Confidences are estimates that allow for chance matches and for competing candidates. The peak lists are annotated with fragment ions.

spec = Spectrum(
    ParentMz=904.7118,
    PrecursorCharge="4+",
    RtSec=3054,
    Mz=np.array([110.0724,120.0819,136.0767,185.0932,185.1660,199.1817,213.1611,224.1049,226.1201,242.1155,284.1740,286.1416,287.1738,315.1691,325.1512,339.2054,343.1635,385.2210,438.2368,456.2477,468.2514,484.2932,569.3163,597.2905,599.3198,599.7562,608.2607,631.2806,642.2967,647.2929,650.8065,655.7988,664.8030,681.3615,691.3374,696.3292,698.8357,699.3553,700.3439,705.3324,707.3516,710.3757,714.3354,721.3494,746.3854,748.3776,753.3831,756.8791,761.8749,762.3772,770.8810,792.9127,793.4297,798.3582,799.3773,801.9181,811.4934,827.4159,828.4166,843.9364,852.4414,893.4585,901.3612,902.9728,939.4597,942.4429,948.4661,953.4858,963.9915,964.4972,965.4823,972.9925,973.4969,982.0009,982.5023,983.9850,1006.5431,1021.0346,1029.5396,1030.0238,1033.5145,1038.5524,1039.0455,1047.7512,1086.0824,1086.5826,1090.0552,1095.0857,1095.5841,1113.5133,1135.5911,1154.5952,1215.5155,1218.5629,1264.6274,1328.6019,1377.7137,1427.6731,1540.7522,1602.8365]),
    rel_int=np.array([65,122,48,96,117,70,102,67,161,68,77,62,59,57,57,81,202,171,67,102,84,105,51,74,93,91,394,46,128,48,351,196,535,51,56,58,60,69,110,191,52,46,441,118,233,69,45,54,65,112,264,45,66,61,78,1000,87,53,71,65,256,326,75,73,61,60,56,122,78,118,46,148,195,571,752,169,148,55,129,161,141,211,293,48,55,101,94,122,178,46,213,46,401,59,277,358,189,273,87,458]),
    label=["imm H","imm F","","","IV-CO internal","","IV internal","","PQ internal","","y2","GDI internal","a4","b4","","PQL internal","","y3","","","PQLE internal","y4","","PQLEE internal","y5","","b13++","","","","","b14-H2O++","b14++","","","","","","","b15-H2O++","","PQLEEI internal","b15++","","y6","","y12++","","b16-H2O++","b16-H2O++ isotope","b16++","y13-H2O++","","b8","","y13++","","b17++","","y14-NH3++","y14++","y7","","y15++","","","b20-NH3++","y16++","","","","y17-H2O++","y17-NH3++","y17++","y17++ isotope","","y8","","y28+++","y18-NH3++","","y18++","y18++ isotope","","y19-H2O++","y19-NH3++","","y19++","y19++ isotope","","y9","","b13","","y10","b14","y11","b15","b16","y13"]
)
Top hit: GSGLTNMHGSTGDIVLLGTTTPQLEEIFFDVTHK [99%]
Modified residues: none
Chemical formula: C159H251N41O53S
Precursor mass error: +7.0 ppm
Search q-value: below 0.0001
Protein match: Dissimilatory-type sulfite reductase subunit alpha (dsrA, A0A4P6I528)
Location: 126-159
Residues whose order the peaks leave open: G1-L4, T5-N6, M7-H8, G9-D13, H33-K34

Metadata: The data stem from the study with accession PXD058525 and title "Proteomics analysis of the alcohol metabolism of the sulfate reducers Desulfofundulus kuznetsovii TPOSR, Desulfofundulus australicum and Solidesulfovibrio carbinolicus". Enzyme: trypsin. The peptide ions were fragmented by HCD; the mass spectrometer was Orbitrap Exploris 480.